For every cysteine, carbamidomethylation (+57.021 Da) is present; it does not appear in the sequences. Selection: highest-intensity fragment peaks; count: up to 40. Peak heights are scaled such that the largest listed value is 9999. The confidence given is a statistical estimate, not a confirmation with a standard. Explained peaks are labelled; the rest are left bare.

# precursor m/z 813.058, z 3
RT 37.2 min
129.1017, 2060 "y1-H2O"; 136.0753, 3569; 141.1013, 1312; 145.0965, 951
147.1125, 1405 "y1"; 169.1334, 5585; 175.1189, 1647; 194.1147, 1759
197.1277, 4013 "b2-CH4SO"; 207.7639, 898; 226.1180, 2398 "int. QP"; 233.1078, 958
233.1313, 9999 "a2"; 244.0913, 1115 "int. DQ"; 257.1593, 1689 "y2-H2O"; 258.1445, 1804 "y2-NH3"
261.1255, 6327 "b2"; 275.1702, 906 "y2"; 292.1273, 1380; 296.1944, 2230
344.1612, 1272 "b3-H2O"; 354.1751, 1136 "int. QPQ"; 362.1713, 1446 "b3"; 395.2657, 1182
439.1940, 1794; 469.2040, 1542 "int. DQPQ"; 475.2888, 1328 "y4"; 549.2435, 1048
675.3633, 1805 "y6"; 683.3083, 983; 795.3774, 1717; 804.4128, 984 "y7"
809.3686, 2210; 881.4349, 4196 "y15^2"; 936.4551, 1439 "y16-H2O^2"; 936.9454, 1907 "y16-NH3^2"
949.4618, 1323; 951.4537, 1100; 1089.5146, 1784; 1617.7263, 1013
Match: M[+15.9949]LTADQPQQDVDKFEAESLQK
Est. probability: 90%
Modifications: oxidation on M1 | Formula: C103H165N27O39S | Theoretical neutral mass: 2436.1479 Da | Share of listed intensity explained: 59% | Bonds covered: 8 of 20 | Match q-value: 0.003 | Observed mass: 2436.152 Da | Cleavage: one end was not made by the enzyme | Order taken from the database: M1-L2, A4-Q6, P7-F14, A16-E17, S18-L19

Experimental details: The peptides come from proteins digested with trypsin. Precursors were fragmented using HCD; instrument: Q Exactive.